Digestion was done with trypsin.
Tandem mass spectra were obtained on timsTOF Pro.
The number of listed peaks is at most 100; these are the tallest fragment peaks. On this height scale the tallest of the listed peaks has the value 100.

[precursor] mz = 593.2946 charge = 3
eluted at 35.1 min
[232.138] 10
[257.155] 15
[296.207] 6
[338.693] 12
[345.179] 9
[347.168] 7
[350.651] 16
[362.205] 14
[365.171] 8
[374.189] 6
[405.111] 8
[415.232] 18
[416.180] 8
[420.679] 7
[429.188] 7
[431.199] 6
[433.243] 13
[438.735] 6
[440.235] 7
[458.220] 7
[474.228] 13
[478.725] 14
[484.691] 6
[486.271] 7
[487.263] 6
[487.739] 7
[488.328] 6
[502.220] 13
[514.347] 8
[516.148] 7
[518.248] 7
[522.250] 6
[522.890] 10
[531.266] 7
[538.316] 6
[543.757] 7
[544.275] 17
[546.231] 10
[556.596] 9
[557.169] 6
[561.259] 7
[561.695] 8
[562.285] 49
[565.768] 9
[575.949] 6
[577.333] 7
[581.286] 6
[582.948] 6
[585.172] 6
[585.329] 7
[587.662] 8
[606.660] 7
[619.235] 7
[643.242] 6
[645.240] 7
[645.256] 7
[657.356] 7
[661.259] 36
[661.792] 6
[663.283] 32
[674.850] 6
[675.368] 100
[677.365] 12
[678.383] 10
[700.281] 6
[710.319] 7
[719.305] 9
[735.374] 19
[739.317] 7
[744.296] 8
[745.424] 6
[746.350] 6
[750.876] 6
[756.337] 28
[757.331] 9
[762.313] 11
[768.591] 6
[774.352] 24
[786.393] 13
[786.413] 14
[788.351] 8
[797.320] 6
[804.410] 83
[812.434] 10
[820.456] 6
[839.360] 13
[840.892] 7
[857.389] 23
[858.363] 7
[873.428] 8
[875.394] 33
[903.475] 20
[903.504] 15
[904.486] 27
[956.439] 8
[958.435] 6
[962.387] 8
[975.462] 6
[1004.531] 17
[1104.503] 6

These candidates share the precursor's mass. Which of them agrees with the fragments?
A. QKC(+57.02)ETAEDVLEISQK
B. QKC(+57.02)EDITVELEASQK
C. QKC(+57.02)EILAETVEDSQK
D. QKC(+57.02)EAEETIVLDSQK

The answer is B. Matches (b and y ions) = 3 for A, 12 for B, 2 for C and 3 for D.

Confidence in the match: almost certain
Labelled peaks: 345.179 (y3-17), 362.205 (y3), 405.111 (internal C(+57.02)ED), 415.232 (y4-18), 416.180 (internal EASQ), 429.188 (b7-18^2+), 433.243 (y4), 478.725 (b8-18^2+), 487.739 (b8^2+), 544.275 (y5-18), 546.231 (b4), 562.285 (y5), 643.242 (b5-18), 657.356 (y6-18), 661.259 (b5), 675.368 (y6), 746.350 (a6), 756.337 (b6-18), 757.331 (b6-17), 774.352 (b6), 786.393 (y7-18), 804.410 (y7), 857.389 (b7-18), 858.363 (b7-17), 875.394 (b7), 903.475 (y8), 956.439 (b8-18), 1004.531 (y9)